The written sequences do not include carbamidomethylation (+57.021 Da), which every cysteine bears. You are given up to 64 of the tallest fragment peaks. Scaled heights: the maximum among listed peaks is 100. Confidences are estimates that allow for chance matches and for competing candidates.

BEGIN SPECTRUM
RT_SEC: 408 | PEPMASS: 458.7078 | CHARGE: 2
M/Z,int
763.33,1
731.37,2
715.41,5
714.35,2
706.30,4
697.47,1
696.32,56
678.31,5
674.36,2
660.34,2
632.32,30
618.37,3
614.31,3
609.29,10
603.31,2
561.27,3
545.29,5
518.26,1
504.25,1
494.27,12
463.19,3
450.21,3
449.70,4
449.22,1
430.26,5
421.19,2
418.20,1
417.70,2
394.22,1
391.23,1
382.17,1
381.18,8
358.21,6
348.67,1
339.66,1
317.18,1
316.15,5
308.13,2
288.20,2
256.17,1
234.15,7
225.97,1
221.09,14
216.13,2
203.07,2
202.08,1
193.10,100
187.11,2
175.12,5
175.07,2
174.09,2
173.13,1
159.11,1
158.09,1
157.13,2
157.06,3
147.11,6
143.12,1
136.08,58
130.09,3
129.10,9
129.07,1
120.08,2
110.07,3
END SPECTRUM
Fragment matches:
mz,ion
147.11,y1
234.15,y2
381.18,y3
494.27,y4
609.29,y5
696.32,y6
221.09,b2
308.13,b3
129.10,y1-H2O
130.09,y1-NH3
216.13,y2-H2O
317.18,y3-CH4SO
430.26,y4-CH4SO
545.29,y5-CH4SO
632.32,y6-CH4SO
678.31,y6-H2O
339.66,y6-H2O(2+)
421.19,y7-H2O(2+)
706.30,b7-CH4SO
193.10,a2
175.07,int SD-CO
203.07,int SD
316.15,int SDL
463.19,int SDLM[Oxidation]
136.08,imm. Y
Suggested sequence: GYSDLM[Oxidation]SK (99%)
Monoisotopic mass: 915.4008 Da
Matched intensity: 81%
Bonds covered: 6 of 7
Precursor neutral mass: 915.401 Da

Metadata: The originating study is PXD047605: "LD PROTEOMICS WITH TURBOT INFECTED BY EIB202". The specimen is from Scophthalmus maximus. The sample: material: liver lipid droplets; time: 48 hours post-injection; treatment: PBS injection (control). Digestion protease: trypsin. The fragmentation method was HCD, and the measurements were made on Q Exactive HF.